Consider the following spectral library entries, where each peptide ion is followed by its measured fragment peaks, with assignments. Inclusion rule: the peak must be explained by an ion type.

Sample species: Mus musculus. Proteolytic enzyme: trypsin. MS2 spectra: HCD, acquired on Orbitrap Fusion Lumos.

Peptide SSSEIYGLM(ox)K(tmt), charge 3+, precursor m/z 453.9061
136.076, int 47 Y immonium
147.076, int 21 a2
157.061, int 8 b2-18
175.071, int 14 b2
230.160, int 28 y2-64^2+
230.170, int 33 intact tag
244.093, int 10 b3-18
253.646, int 2 y2-17^2+
262.159, int 5 y2^2+
286.103, int 9 int(SSE-18)
286.702, int 6 y3-64^2+
304.114, int 5 int(SSE)
312.155, int 5 int(SEI-18)
318.701, int 4 y3^2+
330.166, int 7 int(SEI)
334.176, int 6 int(IYG)
359.250, int 2 y1-17
373.135, int 11 b4-18
376.276, int 74 y1
391.146, int 7 b4
459.313, int 100 y2-64
523.311, int 49 y2
572.397, int 13 y3-64
629.418, int 49 y4-64
636.395, int 5 y3
693.416, int 16 y4
792.481, int 21 y5-64
856.479, int 4 y5
Conf.: near certain

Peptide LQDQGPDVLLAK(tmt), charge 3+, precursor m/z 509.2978
213.087, int 6 int(PD)
225.123, int 2 b2-17
230.170, int 14 intact tag
242.150, int 7 b2
244.093, int 7 int(QD)
270.108, int 7 int(GPD)
301.114, int 3 int(DQG)
312.155, int 4 int(PDV)
357.177, int 4 b3
369.177, int 2 int(GPDV)
376.276, int 51 y1
398.167, int 4 int(DQGP)
425.239, int 2 int(PDVL)
447.313, int 100 y2
485.235, int 5 b4
525.230, int 4 b5-17
542.257, int 7 b5
560.397, int 61 y3
673.481, int 12 y4
736.326, int 2 b7-18
754.336, int 15 b7
835.393, int 6 b8-18
853.405, int 7 b8
Conf.: near certain

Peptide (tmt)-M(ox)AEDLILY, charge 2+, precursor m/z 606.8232
136.075, int 15 Y immonium
182.081, int 15 y1
199.180, int 4 int(LI-28)
227.175, int 2 int(LI)
230.170, int 11 intact tag
295.165, int 10 y2
377.205, int 5 b1
420.250, int 2 a2
448.242, int 5 b2
513.287, int 5 b3-64
577.286, int 5 b3
628.314, int 77 b4-64
674.302, int 1 b4-18
692.312, int 100 b4
741.398, int 54 b5-64
777.401, int 11 a5
805.396, int 85 b5
854.481, int 27 b6-64
890.484, int 5 a6
918.480, int 19 b6
967.565, int 1 b7-64
Conf.: near certain

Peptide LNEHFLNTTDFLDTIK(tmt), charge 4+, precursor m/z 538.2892
120.081, int 42 F immonium
189.087, int 3 int(TD-28)
216.098, int 2 int(NT)
217.082, int 7 int(TD)
228.134, int 3 b2
230.170, int 8 intact tag
233.165, int 4 int(FL-28)
235.107, int 5 int(DF-28)
261.160, int 2 int(FL)
263.103, int 3 int(DF)
267.109, int 3 int(EH)
285.135, int 3 int(HF)
300.119, int 2 int(TTD-18)
318.130, int 2 int(TTD)
359.249, int 2 y1-17
376.187, int 3 int(DFL)
376.276, int 100 y1
381.152, int 4 int(NEH)
398.217, int 26 int(HFL)
414.178, int 2 int(EHF)
466.241, int 4 a4
489.360, int 33 y2
494.236, int 9 b4
527.261, int 2 int(EHFL)
528.221, int 5 int(NEHF)
584.275, int 3 b10-18^2+
590.408, int 19 y3
593.281, int 3 b10^2+
613.309, int 8 a5
624.278, int 3 b5-17
641.305, int 18 b5
687.424, int 16 y4-18
705.435, int 19 y4
726.394, int 3 a6
754.388, int 14 b6
800.508, int 5 y5-18
868.431, int 10 b7
951.468, int 4 b8-18
969.478, int 4 b8
1167.543, int 4 b10-18
1168.531, int 5 b10-17
1185.553, int 22 b10
1332.622, int 3 b11
Conf.: near certain